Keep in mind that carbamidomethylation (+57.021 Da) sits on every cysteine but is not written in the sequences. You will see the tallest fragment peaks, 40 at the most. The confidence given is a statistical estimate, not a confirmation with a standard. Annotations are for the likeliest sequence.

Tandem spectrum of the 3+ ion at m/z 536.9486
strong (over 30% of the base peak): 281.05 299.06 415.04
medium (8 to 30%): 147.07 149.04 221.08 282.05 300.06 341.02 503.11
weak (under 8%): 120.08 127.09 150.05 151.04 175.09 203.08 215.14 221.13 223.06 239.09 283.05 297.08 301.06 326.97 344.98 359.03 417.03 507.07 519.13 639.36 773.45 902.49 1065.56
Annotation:
  175.09 a2
  203.08 b2
  639.36 y10^2
  773.45 y6
  902.49 y7
  1065.56 y8
Hits:
- AMEIVYELDELKR, highly likely
Modifications: none
Molecular formula: C71H117N17O23S
Calculated mass: 1607.8229 Da
Precursor error: +0.7 ppm
Observed mass: 1607.824 Da
Residues whose order the peaks leave open: A1-M2, I4-V5, L8-R13

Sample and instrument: Sample details: material: biological traces on historical clothing; extract: SDS-PAGE single band, trypsin digest. Protease used: trypsin. Measured on Orbitrap Astral.